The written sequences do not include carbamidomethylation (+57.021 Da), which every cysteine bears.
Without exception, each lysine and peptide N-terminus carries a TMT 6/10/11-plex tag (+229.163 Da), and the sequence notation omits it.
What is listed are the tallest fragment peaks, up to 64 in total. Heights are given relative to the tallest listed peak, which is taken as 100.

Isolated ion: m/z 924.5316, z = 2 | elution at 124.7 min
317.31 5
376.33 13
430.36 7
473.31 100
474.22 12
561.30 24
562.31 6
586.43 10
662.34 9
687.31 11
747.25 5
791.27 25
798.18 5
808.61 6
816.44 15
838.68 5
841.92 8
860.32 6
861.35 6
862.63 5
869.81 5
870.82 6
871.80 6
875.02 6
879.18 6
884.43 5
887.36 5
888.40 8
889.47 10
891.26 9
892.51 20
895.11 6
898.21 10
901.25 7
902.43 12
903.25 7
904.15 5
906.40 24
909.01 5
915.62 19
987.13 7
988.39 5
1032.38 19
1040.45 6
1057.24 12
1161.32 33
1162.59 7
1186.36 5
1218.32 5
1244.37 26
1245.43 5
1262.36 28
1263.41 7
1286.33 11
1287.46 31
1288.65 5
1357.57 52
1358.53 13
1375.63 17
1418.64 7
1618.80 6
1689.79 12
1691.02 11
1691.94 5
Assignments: 473.31 = y2 | 1357.57 = b10-H2O | 1161.32 = b8 | 1287.46 = y9 | 1262.36 = b9 | 1244.37 = b9-H2O | 791.27 = b5 | 561.30 = b3 | 915.62 = precursor-H2O^2+ | 1032.38 = b7 | 1375.63 = b10 | 816.44 = y5 | 376.33 = y1 | 474.22 = y2 isotope | 902.43 = b6-NH3 | 1057.24 = y7 | 687.31 = y4 | 586.43 = y3 | 891.26 = a6 | 662.34 = b4 | 430.36 = b2 | 901.25 = b6-H2O | 903.25 = b6-NH3 isotope | 1263.41 = b9 isotope | 1418.64 = y10 | 562.31 = b3 isotope | 1040.45 = y7-NH3 | 1186.36 = y8 | 1288.65 = y9 isotope
Rank 1: SIMTEQLETIPK
Match probability: 99%
Modified residues: only the fixed ones
Calculated mass: 1847.0480 Da
Explained intensity: 67%
Taxon: Homo sapiens
Observed mass: 1847.049 Da

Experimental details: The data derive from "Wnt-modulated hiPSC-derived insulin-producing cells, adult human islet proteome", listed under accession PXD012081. The biological source of the sample is Homo sapiens. Protease used: trypsin. Instrument: Orbitrap Fusion, CID. Fragment m/z values are accurate only to about 0.5.